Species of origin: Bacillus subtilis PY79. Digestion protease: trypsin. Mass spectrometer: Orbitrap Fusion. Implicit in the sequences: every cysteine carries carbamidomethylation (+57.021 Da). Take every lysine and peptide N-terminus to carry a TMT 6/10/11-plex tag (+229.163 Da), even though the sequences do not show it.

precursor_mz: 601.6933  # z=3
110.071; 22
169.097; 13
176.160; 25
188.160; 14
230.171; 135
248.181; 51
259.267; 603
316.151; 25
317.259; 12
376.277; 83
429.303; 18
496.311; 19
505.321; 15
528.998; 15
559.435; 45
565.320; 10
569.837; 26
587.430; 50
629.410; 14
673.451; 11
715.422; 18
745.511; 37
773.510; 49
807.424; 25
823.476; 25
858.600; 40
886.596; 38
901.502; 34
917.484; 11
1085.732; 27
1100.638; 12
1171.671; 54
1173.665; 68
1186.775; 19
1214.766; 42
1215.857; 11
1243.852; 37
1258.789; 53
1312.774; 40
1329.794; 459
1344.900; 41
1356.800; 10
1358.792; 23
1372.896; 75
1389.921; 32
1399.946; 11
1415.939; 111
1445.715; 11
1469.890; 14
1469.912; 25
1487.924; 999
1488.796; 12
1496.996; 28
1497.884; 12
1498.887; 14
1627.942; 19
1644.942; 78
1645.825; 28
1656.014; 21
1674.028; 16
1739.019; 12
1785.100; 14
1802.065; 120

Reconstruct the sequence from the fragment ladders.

Precursor record: m/z 601.6933 | charge 3+ | neutral mass 1802.058 Da.

b fragments, read from the N-terminus, starting with one proton (1.007):
b1 587.430: +586.423 = K(+229.16) with the terminal +229.16
b2 773.510: +186.080 = W
b3 886.596: +113.086 = L/I
b4 1243.852: +357.256 = K(+229.16)
b5 1372.896: +129.044 = E
b6 1487.924: +115.028 = D
b8 1656.014: +168.090 = possibly A + P (order not shown)
MH+ minus water minus the last b ion: 129.04 = E

Sequence with mass gaps: KWLKED{168.090}E. L = Leu or Ile.

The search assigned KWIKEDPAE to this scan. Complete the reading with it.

168.090 = PA (calculated 168.090)
Calculated mass 1802.055 Da; observed 1802.058 Da.

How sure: almost certain
What each peak is: 316.151 (y(3) +PAE), 917.484 (y(6) +KED), 587.430 (b(1) +K), 773.510 (b(2) +W), 886.596 (b(3) +I), 1243.852 (b(4) +K), 1372.896 (b(5) +E), 1487.924 (b(6) +D), 1656.014 (b(8) +PA), 1469.912 (b(6)-H2O), 559.435 (a(1)), 745.511 (a(2)), 858.600 (a(3)), 1215.857 (a(4)), 1344.900 (a(5)), 715.422 (internal IKED), 230.171 (whole tag)